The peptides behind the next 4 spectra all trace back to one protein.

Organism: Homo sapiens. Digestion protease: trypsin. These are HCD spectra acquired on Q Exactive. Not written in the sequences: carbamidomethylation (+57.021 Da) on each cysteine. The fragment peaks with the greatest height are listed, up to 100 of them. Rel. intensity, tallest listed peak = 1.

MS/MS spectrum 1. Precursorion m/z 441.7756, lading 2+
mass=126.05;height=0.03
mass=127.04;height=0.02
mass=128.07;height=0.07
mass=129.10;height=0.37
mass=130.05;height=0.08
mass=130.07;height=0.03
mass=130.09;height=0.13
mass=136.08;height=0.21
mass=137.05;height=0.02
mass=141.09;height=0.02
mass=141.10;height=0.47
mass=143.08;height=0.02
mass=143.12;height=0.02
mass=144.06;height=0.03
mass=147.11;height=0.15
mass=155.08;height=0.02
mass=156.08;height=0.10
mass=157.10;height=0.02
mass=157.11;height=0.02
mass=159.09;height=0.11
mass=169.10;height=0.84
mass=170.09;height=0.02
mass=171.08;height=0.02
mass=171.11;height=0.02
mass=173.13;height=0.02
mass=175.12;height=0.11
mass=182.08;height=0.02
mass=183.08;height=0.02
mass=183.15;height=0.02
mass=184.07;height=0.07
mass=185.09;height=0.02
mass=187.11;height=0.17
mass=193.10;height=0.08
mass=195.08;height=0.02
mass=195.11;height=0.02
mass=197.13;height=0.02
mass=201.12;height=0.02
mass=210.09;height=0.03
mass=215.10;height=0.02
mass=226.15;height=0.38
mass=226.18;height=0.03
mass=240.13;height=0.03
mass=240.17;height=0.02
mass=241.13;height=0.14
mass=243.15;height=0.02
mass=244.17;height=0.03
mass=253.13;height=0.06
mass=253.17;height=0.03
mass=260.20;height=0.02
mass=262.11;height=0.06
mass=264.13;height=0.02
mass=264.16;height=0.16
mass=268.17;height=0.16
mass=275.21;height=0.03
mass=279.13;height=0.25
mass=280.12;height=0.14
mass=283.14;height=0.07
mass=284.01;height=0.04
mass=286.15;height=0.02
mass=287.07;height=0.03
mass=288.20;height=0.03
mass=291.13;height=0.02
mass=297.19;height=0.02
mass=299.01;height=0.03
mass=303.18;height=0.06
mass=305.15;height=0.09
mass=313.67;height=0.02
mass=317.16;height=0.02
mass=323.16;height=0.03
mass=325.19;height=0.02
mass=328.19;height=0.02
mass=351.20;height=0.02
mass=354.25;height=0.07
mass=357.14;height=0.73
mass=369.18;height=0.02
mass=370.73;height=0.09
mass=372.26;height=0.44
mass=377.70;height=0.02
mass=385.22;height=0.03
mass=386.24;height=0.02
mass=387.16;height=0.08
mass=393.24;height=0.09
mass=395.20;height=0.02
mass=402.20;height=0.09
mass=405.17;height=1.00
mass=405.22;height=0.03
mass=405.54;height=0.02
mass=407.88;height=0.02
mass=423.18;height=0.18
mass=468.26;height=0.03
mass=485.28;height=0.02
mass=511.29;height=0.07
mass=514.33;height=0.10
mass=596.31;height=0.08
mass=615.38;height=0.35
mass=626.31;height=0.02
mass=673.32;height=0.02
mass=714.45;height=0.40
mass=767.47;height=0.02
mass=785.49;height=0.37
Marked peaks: 147.11 = y1 | 275.21 = y2 | 372.26 = y3 | 514.33 = y5 | 615.38 = y6 | 714.45 = y7 | 785.49 = y8 | 169.10 = b2 | 268.17 = b3 | 511.29 = b6 | 129.10 = y1-H2O | 130.09 = y1-NH3 | 354.25 = y3-H2O | 351.20 = b4-H2O | 141.10 = a2 | 240.17 = a3 | 240.13 = AAP internal | 297.19 = APK internal
Match: PAVTAAPKK, probability 99%

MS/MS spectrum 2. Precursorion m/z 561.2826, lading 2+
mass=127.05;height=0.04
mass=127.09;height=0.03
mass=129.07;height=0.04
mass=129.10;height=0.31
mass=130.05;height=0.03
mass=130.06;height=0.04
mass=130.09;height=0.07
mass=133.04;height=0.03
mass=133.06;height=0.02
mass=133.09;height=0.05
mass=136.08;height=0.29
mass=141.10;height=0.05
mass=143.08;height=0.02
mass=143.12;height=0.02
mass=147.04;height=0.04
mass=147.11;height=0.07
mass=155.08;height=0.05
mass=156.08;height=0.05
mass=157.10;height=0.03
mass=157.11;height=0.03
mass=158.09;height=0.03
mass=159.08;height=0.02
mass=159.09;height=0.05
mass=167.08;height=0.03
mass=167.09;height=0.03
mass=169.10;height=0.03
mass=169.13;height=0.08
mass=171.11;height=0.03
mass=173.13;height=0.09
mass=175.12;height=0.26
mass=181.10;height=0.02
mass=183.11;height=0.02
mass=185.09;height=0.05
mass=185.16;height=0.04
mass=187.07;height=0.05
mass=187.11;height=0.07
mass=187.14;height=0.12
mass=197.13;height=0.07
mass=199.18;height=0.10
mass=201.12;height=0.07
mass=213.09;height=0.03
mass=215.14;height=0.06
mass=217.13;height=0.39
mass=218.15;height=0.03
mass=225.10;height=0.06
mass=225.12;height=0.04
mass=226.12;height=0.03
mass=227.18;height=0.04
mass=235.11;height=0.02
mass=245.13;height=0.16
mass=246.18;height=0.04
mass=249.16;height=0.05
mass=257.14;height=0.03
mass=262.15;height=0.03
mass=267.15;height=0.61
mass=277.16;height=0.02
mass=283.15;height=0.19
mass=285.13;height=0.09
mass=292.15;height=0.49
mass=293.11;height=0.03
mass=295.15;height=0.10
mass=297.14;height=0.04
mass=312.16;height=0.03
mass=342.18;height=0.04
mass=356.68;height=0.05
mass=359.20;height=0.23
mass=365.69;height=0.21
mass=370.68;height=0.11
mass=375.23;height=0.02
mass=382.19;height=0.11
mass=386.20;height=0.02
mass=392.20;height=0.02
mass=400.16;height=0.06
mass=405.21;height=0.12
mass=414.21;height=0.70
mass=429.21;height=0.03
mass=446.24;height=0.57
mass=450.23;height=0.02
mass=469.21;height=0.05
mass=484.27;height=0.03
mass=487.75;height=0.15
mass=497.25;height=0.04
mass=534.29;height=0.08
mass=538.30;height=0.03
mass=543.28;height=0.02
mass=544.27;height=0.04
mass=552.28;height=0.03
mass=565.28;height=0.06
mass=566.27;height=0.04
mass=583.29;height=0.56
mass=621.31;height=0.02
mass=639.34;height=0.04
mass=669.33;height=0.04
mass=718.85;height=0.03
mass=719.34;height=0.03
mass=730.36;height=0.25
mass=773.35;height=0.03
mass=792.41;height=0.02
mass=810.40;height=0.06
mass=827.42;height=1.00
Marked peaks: 175.12 = y1 | 262.15 = y2 | 359.20 = y3 | 446.24 = y4 | 583.29 = y5 | 292.15 = y5^2 | 730.36 = y6 | 365.69 = y6^2 | 827.42 = y7 | 414.21 = y7^2 | 487.75 = y8^2 | 295.15 = b2 | 392.20 = b3 | 157.11 = y1-H2O | 158.09 = y1-NH3 | 342.18 = y3-NH3 | 429.21 = y4-NH3 | 565.28 = y5-H2O | 566.27 = y5-NH3 | 283.15 = y5-H2O^2 | 356.68 = y6-H2O^2 | 405.21 = y7-H2O^2 | 267.15 = a2 | 552.28 = parent-H2O^2 | 157.10 = SP-CO internal | 167.08 = SP-H2O internal | 185.09 = SP internal | 217.13 = FP-CO internal | 225.10 = HS internal | 245.13 = FP internal | 257.14 = FH-CO internal | 285.13 = FH internal | 382.19 = PFH internal
Match: FFPFHSPSR, probability 99%

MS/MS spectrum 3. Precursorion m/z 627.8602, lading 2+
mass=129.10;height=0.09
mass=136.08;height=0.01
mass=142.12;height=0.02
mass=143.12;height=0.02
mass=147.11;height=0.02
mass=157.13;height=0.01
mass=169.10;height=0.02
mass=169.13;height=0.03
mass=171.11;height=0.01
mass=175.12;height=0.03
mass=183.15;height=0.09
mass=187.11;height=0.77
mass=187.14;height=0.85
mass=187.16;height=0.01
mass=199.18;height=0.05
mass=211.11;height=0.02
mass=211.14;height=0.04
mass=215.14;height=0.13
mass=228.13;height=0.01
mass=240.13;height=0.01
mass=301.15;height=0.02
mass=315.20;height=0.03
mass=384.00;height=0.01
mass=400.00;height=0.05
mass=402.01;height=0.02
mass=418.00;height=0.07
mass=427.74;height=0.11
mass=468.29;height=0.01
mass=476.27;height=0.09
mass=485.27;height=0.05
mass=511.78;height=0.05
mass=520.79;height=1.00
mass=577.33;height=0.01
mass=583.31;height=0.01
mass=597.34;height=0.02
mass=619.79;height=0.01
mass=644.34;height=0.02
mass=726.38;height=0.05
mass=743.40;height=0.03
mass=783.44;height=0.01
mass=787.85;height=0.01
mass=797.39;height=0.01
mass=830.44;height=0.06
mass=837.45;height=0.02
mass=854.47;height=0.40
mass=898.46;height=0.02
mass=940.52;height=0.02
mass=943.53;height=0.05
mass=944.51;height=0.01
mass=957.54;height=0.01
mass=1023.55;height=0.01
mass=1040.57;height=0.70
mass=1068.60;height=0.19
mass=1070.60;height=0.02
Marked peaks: 187.11 = y2 | 315.20 = y3 | 830.44 = y7 | 943.53 = y8 | 1040.57 = y9 | 520.79 = y9^2 | 577.33 = y10^2 | 215.14 = b2 | 1068.60 = b9 | 169.10 = y2-H2O | 1023.55 = y9-NH3 | 511.78 = y9-H2O^2 | 187.14 = a2 | 183.15 = IP-CO internal | 211.14 = IP internal | 468.29 = PITR internal | 597.34 = PITRE internal | 726.38 = PITREE internal
Match: TIPITREEKPA, probability 99%

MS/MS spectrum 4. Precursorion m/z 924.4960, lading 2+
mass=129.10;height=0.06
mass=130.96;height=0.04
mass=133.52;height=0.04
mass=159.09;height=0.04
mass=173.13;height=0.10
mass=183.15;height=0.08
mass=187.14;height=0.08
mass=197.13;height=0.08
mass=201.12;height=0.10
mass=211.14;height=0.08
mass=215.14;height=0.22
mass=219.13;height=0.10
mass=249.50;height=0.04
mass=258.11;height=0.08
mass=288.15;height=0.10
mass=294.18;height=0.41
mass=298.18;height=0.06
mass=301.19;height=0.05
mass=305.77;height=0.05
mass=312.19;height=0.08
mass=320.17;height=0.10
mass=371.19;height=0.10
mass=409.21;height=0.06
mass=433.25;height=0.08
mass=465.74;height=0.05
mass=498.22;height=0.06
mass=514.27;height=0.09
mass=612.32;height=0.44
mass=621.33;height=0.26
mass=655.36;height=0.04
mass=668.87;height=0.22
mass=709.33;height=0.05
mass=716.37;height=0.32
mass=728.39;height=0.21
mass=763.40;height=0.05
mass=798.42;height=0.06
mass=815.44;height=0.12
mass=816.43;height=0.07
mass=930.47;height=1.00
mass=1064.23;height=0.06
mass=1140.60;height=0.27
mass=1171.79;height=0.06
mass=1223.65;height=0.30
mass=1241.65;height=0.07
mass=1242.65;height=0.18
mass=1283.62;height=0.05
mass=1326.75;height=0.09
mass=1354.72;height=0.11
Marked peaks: 219.13 = y2 | 320.17 = b2 | 433.25 = b3 | 716.37 = b6 | 815.44 = b7 | 930.47 = b8 | 465.74 = b8^2 | 514.27 = b9^2 | 1140.60 = b10 | 1241.65 = b11 | 621.33 = b11^2 | 1354.72 = b12 | 728.39 = b13^2 | 201.12 = y2-H2O | 288.15 = y3-H2O | 798.42 = b7-NH3 | 1223.65 = b11-H2O | 612.32 = b11-H2O^2 | 668.87 = b12-H2O^2 | 763.40 = b14-NH3^2 | 183.15 = IP-CO internal | 187.14 = LT-CO internal | 197.13 = LT-H2O internal | 211.14 = IP internal | 215.14 = LT internal | 294.18 = PLT-H2O internal | 312.19 = PLT internal | 498.22 = PADVD internal
Match: YRIPADVDPLTITSSLS, probability 99%

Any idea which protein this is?
Alpha-crystallin B chain (CRYAB, P02511).

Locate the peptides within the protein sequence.
FFPFHSPSR (14-22), YRIPADVDPLTITSSLS (122-138), TIPITREEKPA (158-168), PAVTAAPKK (167-175).

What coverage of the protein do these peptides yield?
The coverage comes to 44 of 175 residues, or 25%.